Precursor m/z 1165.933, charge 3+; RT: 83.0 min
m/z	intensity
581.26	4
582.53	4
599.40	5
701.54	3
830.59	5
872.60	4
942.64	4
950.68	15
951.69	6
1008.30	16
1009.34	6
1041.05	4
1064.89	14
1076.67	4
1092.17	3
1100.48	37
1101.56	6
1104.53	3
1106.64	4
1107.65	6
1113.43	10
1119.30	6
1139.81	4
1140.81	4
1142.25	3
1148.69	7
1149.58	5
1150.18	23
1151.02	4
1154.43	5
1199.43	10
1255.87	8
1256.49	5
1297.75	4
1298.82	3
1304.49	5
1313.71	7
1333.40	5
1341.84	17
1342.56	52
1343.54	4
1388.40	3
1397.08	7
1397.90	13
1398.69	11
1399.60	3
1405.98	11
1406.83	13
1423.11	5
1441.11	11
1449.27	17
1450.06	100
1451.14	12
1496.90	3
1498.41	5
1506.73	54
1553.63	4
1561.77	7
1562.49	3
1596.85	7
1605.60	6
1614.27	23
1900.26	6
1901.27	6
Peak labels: b6-18 at 581.26 | b6 at 599.40 | y6 at 701.54 | y7 at 830.59 | y15(2+) at 872.60 | y17(2+) at 950.68 | y18(2+) at 1008.30 | y19(2+) at 1064.89 | y20(2+) at 1100.48 | y22(2+) at 1199.43 | y23(2+) at 1255.87 | b13 at 1297.75 | b13 M+1 at 1298.82 | y25(2+) at 1341.84 | y26(2+) at 1405.98 | y27(2+) at 1449.27 | b16 at 1596.85
Possible peptides:
  AAQSQLSQGDLVVAIDGVNTDTMTHLEAQNKIK (fairly confident, 90%)
PTMs: none
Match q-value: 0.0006
Protein match: LIM domain-binding protein 3 (Ldb3, Q9JKS4)
Residues: 38-70
Order not shown by the fragments: A1-L6, G9-D10, G17-V18, N19-L26, A28-K33

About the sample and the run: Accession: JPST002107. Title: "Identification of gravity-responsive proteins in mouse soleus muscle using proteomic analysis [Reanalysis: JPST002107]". The sample is from Mus musculus. The protein sample was treated with trypsin for digestion. Instrument used: LTQ Orbitrap Elite. Fragmentation used: CID. Fragments were measured at unit resolution, so match them within 0.5 m/z.